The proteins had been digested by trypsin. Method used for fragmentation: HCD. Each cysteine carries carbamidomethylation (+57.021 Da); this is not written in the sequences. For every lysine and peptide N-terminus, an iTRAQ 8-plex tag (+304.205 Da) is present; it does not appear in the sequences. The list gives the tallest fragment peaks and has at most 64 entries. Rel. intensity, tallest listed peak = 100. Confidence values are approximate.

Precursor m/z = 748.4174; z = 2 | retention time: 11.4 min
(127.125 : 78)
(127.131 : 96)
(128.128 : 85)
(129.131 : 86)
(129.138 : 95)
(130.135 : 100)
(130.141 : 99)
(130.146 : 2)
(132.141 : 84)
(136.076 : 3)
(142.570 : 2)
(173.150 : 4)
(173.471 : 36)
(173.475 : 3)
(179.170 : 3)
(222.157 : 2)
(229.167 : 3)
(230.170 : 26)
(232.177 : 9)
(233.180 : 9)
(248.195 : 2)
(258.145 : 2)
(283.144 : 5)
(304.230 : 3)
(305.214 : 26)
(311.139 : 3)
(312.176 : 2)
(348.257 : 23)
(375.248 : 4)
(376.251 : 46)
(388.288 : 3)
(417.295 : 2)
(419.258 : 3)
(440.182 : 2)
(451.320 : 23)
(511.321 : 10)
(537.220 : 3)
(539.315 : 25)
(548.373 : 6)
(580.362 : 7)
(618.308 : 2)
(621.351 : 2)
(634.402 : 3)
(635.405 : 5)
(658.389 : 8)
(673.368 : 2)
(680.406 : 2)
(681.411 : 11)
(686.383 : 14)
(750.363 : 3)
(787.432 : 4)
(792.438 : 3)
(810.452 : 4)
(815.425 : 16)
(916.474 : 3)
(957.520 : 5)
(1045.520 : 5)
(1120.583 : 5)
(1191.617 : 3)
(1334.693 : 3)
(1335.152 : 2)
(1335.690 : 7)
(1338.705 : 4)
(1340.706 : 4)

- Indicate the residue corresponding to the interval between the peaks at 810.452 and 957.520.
  Gap of 147.068 observed, consistent with residue mass 147.068 for phenylalanine (F).

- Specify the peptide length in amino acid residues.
  Its length is 7 residues.

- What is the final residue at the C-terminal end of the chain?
  Lysine, K.

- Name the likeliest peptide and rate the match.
  AYFETEK
Match probability: 99%

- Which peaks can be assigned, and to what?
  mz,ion
136.076,imm(Y)
305.214,cleaved tag
348.257,a1
376.251,b1
451.320,y1
511.321,a2
539.315,b2
580.362,y2
658.389,a3
681.411,y3
686.383,b3
787.432,a4
792.438,y4-H2O
810.452,y4
815.425,b4
916.474,b5
957.520,y5
1045.520,b6
1120.583,y6

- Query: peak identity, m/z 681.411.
  You are looking at y3 at m/z 681.411, which corresponds to the last 3 residues (TEK), charge 1+.

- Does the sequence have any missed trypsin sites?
  None were missed.

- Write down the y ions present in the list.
  y1, y2, y3, y4, y5 and y6.

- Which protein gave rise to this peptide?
  Eukaryotic peptide chain release factor GTP-binding subunit (SUP35, P05453), residues 331 to 337.